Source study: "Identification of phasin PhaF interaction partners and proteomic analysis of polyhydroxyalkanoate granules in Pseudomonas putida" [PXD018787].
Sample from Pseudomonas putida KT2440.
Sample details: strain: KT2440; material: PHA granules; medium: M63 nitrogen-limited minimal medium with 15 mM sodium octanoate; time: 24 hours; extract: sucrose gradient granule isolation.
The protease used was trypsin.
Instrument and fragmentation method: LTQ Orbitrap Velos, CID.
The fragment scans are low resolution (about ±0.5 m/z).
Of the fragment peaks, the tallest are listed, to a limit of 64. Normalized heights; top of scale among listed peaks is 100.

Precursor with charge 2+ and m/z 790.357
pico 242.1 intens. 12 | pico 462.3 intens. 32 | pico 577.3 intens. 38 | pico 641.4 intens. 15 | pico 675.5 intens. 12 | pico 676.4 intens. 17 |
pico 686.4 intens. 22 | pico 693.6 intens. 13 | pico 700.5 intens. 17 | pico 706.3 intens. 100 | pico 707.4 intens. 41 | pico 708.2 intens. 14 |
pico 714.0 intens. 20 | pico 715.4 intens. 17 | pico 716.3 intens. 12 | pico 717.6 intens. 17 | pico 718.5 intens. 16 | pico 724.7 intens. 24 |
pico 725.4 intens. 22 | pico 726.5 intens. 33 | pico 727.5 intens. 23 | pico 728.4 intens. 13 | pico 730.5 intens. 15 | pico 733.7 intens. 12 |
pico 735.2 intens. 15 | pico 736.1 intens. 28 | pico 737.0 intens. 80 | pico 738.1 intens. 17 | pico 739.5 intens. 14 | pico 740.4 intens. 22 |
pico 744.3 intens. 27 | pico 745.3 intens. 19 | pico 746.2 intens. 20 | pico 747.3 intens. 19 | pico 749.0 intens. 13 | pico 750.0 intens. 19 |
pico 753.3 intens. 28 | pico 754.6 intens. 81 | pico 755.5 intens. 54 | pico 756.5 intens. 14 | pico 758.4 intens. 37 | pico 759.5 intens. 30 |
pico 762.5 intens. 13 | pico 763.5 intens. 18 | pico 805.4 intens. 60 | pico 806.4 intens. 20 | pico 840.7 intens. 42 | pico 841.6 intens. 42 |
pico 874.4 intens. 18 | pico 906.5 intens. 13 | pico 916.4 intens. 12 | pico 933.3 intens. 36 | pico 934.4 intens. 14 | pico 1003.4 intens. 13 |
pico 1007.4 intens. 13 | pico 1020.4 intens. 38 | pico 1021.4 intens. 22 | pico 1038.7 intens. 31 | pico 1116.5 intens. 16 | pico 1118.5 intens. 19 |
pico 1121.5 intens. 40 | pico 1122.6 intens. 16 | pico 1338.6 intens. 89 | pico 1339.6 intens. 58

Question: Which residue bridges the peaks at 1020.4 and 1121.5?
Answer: The peaks are 101.1 apart, matching threonine (T) with residue mass 101.0.

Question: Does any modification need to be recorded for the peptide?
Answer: Yes (carbamidomethylation on C4).

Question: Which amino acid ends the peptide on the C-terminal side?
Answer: Arginine [R].

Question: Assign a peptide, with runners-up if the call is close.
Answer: LQGC(+57.02)TSQVEDWTR
Reliability: 0.99

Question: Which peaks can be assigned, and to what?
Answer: 242.1 (b_2); 462.3 (y_3); 577.3 (y_4); 641.4 (y_10^2); 706.3 (y_5); 707.4 (y_5 iso1); 805.4 (y_6); 806.4 (y_6 iso1); 874.4 (b_8); 916.4 (y_7-NH3); 933.3 (y_7); 934.4 (y_7 iso1); 1003.4 (b_9); 1020.4 (y_8); 1021.4 (y_8 iso1); 1118.5 (b_10); 1121.5 (y_9); 1122.6 (y_9 iso1); 1338.6 (y_11); 1339.6 (y_11 iso1)